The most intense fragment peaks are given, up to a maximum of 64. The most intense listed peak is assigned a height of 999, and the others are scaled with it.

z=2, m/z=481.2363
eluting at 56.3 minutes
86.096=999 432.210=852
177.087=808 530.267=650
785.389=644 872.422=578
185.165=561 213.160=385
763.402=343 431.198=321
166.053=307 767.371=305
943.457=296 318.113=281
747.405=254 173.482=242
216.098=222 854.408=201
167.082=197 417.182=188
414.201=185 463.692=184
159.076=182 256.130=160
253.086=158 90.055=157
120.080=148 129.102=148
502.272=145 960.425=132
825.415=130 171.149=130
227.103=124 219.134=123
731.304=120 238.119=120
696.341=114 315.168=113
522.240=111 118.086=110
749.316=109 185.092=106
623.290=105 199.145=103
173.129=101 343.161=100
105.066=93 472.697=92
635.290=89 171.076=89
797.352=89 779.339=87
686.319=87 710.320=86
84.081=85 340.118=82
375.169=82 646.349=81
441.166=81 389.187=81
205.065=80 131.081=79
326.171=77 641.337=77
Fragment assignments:
imm. L/I	86.10
y1	90.06
y2-H2O	159.08
internal PS-H2O	167.08
y2	177.09
internal PS	185.09
a2	185.17
b2	213.16
internal PSA-H2O	238.12
internal PSA	256.13
internal VCD	318.11
internal PSAS	343.16
y5-H2O	414.20
internal VCDV	417.18
b4	431.20
y5	432.21
a5	502.27
b5	530.27
b7-H2O	696.34
y8-H2O	731.30
y8	749.32
b8-H2O	767.37
b8	785.39
b9-H2O	854.41
b9	872.42
Proposed peptides:
- IVCDVPSASA	secure, 98%
Chemical formula: C40H68N10O15S; Theoretical neutral mass: 960.4586 Da; Error: -0.6 ppm; Matched intensity: 62%; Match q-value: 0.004; Species: Homo sapiens; Neutral mass: 960.458 Da; Order not fixed by the main ion series: I1-V2, C3-D4, P6-A8

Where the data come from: The sample is from Homo sapiens. Sample conditions: run type: fraction series; strain: SK-N-MC expressing HLA-A*02:01; material: cells; health: Ewing sarcoma; treatment: untreated; extract: HLA class I peptides (bb7.2 immunoprecipitation); fraction: 4. Digestion protocol: none (no protease). Spectra were acquired on Orbitrap Fusion.